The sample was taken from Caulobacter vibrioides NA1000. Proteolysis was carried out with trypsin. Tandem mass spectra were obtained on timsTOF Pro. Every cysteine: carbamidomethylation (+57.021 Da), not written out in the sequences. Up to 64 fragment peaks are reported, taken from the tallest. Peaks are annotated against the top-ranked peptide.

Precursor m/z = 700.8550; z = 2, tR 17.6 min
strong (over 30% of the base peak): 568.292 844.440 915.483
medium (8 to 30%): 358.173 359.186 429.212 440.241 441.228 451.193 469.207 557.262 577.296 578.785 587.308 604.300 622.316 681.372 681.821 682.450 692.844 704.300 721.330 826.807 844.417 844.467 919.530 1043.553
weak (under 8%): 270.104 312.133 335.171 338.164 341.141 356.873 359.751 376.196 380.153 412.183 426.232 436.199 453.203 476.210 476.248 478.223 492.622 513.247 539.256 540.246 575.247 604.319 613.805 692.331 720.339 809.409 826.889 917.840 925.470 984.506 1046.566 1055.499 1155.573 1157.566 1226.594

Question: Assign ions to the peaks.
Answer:
- 341.141: b4-NH3+
- 358.173: b4+
- 440.241: y4+
- 469.207: b5-NH3+
- 476.248: internal QAYI
- 539.256: b6-H2O+
- 540.246: b6-NH3+
- 557.262: b6+
- 568.292: y6+
- 613.805: b13++
- 681.372: y7+
- 692.331: prec-NH3++
- 720.339: b7+
- 844.440: y8+
- 915.483: y9+
- 1043.553: y10+
- 1155.573: b12+
- 1226.594: b13+

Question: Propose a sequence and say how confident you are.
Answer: SAAQQAYIGAGHAR
ID confidence: 0.99

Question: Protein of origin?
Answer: Metallo-dependent hydrolase (CCNA_03225, A0A0H3CCS1), residues 106 to 119.

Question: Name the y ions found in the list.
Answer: y4, y6, y7, y8, y9 and y10.

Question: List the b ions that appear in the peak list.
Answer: b4, b6, b7, b12 and b13.